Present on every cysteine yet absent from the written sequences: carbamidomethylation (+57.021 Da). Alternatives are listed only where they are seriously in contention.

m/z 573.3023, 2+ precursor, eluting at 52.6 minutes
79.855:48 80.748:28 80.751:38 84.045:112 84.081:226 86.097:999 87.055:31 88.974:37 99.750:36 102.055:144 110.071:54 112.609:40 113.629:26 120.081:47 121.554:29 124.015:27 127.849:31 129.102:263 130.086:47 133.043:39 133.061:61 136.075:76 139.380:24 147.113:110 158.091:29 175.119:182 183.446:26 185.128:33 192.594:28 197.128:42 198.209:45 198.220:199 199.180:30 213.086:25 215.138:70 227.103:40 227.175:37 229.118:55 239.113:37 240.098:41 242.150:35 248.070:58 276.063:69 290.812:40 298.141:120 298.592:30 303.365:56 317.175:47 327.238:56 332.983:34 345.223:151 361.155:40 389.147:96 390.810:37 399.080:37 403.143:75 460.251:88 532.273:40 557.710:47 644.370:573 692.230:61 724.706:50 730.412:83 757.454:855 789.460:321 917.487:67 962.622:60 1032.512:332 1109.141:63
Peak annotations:
175.12 → y_1 +R
345.22 → y_3 +AV
460.25 → y_4 +D
644.37 → y_6 +AL
757.45 → y_7 +L
917.49 → y_8 +C
1032.51 → y_9 +N[Deamidated]
229.12 → b_2 +LN[Deamidated]
389.15 → b_3 +C
158.09 → y_1-NH3
361.16 → a_3
185.13 → LA internal
248.07 → N[Deamidated]C-CO internal
276.06 → N[Deamidated]C internal
86.10 → L/I immonium
133.04 → C(cam) immonium
Proposed peptides:
* LN[Deamidated]CLALDAVR, probability 99%
Molecular formula: C48H84N14O16S
Calculated monoisotopic mass: 1144.5910 Da
Cleavages seen: 7 of 9

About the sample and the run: Sample species: Schistosoma mansoni. Recorded for this sample: material: esophageal fragment of adult worm; time: adult, 45 days after mouse infection. The protein sample was treated with trypsin for digestion. MS instrument: Q Exactive HF.